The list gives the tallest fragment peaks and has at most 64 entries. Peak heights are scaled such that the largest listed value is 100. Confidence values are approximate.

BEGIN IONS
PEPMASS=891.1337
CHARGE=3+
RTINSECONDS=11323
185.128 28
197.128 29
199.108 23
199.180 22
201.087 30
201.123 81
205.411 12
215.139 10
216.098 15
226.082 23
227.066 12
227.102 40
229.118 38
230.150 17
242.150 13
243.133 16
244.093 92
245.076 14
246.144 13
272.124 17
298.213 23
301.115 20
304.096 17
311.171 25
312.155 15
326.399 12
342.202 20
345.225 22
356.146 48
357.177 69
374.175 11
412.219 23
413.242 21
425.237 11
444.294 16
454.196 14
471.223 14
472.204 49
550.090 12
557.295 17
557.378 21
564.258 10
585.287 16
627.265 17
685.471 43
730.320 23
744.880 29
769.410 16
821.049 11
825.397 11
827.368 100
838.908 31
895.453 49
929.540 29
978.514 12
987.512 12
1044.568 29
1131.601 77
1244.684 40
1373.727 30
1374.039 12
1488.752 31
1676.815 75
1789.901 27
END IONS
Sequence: DLQDIIAILGMDELSDEDKLVVAR
Confidence in the match: very strong
Mods: none | Elemental formula: C115H195N29O41S | Calculated monoisotopic mass: 2670.3786 Da | Intensity explained: 66% | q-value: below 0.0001 | Source protein: ATP synthase subunit beta 2 (atpD2, Q8KAC9) | Position in protein: 372-395 | Species: Chlorobaculum tepidum | Order not fixed by the main ion series: D1-L2, G10-M11, E17-D18, V22-R24
Labelled peaks: y3 345.225, y4 444.294, y5 557.378, y6 685.471, y8 929.540, y9 1044.568, y10 1131.601, y11 1244.684, y12 1373.727, y13 1488.752, y13++ 744.880, y15 1676.815, y15++ 838.908, y16 1789.901, y16++ 895.453, y18++ 987.512, b2 229.118, b3 357.177, b4 472.204, b5 585.287, b7 769.410, y10-H2O++ 557.295, y18-H2O++ 978.514, b4-H2O 454.196, a2 201.123, internal IA 185.128, internal EL-CO 215.139, internal QD-CO 216.098, internal DE-H2O 227.066, internal LQ 242.150, internal EL 243.133, internal QD 244.093, internal DE 245.076, internal IIA 298.213, internal GMD 304.096, internal DII 342.202, internal DIIA 413.242

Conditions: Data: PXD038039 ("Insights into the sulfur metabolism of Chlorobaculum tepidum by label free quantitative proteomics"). Origin (species): Chlorobaculum tepidum TLS. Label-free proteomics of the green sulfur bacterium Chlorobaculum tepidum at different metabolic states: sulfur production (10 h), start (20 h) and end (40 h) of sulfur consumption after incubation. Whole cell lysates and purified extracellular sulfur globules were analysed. Conditions of this sample: material: whole cell lysate; time: 40 hours post incubation. Enzyme: trypsin. Fragmentation type: HCD.